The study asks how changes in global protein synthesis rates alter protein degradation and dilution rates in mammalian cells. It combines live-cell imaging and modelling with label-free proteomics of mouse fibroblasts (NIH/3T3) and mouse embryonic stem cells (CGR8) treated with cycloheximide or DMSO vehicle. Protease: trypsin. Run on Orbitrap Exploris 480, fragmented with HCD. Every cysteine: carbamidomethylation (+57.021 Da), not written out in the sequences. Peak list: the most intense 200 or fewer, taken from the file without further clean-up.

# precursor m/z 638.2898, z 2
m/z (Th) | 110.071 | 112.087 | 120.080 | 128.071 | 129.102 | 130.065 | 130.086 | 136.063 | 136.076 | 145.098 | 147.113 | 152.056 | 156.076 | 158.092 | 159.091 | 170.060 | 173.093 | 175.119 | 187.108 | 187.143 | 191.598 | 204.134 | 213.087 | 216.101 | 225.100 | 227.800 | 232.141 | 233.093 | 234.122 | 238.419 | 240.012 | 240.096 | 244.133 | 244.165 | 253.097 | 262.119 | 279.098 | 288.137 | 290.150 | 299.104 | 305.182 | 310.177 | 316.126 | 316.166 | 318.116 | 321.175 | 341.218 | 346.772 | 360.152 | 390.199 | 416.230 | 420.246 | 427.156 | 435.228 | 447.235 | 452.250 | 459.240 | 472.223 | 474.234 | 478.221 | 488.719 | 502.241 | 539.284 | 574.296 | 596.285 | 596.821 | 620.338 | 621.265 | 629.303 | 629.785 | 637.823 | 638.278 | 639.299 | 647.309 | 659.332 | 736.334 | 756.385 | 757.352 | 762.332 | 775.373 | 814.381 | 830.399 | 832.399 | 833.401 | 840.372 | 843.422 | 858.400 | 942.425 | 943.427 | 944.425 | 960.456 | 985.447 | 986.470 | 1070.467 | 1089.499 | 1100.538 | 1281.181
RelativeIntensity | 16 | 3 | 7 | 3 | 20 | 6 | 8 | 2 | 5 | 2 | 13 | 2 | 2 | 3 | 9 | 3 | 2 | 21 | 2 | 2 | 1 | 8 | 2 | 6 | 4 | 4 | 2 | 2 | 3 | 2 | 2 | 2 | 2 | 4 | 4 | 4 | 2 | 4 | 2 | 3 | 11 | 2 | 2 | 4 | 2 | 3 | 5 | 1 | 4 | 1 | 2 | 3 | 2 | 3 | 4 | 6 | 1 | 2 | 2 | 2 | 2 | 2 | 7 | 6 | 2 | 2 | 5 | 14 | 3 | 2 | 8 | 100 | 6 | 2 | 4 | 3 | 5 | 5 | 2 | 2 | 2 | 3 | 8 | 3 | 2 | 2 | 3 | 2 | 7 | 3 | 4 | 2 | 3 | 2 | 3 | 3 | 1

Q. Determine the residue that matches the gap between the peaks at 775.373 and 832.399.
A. The observed gap, 57.026, agrees with the residue mass of glycine (G), 57.021.

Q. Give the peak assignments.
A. 147.113: y_1 +K; 310.177: y_2 +Y; 447.235: y_3 +H; 647.309: y_5 +AE; 775.373: y_7 +GA; 832.399: y_8 +G; 960.456: y_9 +Q; 1089.499: y_10 +E; 316.126: b_2 +WE; 129.102: y_1-H2O; 130.086: y_1-NH3; 629.303: y_5-H2O; 757.352: y_7-H2O; 814.381: y_8-H2O; 943.427: y_9-NH3; 472.223: y_9-NH3²⁺; 427.156: b_3-NH3; 288.137: a_2; 629.785: precursor-NH3²⁺; 110.071: Imm-H; 136.076: Imm-Y; 159.091: Imm-W; 833.401: y_8+i; 944.425: y_9-NH3+i

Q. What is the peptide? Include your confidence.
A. WEQGGAAEHYK
Estimated confidence: 99%

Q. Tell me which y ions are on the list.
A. y1, y2, y3, y5, y7, y8, y9 and y10.

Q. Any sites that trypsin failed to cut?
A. There are none.

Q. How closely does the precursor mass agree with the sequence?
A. theoretical_mz=638.2913; error=-2.3 ppm.

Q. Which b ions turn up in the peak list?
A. b2.